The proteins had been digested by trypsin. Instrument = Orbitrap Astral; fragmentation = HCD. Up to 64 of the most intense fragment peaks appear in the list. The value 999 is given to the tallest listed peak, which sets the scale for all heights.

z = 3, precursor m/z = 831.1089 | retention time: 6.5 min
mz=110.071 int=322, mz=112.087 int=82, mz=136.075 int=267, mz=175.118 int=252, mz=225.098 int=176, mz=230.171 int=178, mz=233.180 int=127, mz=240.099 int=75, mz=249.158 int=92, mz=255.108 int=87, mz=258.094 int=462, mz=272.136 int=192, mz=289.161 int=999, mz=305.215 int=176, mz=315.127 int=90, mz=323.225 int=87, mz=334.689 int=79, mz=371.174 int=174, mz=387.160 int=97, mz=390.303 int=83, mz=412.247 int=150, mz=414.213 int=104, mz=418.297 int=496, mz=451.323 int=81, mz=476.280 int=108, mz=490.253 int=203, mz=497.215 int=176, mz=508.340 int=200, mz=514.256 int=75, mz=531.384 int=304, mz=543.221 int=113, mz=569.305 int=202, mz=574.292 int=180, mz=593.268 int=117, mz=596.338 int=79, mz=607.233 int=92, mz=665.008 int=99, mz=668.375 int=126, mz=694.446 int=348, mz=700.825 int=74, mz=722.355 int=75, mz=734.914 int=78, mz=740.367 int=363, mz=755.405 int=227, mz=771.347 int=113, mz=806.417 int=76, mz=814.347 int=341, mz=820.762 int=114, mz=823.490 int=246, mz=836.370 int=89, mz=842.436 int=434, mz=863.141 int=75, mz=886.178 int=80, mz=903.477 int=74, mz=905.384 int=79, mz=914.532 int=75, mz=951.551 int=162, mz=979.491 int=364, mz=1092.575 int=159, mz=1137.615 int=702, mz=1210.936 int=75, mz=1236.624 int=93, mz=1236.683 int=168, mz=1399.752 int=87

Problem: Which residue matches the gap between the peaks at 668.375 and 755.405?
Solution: The observed gap, 87.030, agrees with the residue mass of serine (S), 87.032.

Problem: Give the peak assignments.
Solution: 110.071 immonium H, 136.075 immonium Y, 225.098 HS internal, 305.215 cleaved tag, 334.689 y3++, 390.303 a1, 414.213 YIH internal, 418.297 b1, 451.323 y1, 490.253 y6++, 508.340 y2, 531.384 b2, 668.375 y3, 694.446 b3, 755.405 y4, 823.490 b4, 842.436 y5, 903.477 b13-H2O++, 951.551 b5, 979.491 y6, 1092.575 y7, 1137.615 b7, 1236.683 b8, 1399.752 b9

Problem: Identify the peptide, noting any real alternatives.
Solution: [TMTpro]-IIYEQEGVYIHSSC[Carbamidomethyl]GK[TMTpro] (99%)

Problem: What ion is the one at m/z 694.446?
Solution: The peak at m/z 694.446 is b3: the first 3 residues (IIY), charge 1+.

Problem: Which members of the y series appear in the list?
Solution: y1, y2, y3, y4, y5, y6 and y7.

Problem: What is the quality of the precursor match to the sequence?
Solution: Error in ppm: -1.0 (calculated m/z 831.1097).

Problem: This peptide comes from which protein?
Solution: TBC1 domain family member 15 (TBC1D15, Q8TC07), residues 11 to 26.